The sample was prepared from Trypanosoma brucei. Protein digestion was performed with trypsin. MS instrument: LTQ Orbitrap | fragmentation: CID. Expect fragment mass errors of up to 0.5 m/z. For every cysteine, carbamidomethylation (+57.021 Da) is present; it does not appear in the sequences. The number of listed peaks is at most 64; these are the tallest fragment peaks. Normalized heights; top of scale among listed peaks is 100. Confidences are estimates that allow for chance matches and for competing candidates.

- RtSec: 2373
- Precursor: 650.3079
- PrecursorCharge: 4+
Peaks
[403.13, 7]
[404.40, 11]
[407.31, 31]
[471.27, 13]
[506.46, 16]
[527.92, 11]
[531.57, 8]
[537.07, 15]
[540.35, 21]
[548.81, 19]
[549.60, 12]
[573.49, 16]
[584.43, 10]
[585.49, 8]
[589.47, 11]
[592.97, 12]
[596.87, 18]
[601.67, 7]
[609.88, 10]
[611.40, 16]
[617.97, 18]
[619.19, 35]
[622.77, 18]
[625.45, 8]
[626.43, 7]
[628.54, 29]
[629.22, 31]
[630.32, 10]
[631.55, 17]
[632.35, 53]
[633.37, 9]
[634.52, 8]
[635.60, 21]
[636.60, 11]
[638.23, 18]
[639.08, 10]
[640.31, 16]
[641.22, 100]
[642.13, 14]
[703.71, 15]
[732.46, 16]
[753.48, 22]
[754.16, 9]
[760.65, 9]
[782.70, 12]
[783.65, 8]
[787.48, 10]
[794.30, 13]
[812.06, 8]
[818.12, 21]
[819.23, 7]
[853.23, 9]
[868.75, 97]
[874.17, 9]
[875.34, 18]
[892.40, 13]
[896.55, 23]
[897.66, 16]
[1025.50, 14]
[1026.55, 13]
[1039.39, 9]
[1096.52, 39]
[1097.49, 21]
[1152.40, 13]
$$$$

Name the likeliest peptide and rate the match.
GTHEHGLM(ox)SIIGGGDSASAAELSGEAK - firm

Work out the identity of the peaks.
* 404.40 = y4
* 403.13 = y8²⁺
* 875.34 = y9
* 760.65 = y17²⁺
* 1152.40 = y24²⁺
* 619.19 = b6
* 596.87 = b11²⁺
* 625.45 = b12²⁺
* 407.31 = b4-H2O
* 703.71 = y16²⁺ or b22³⁺
* 732.46 = b7 or b23³⁺

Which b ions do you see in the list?
b6, b11 and b12.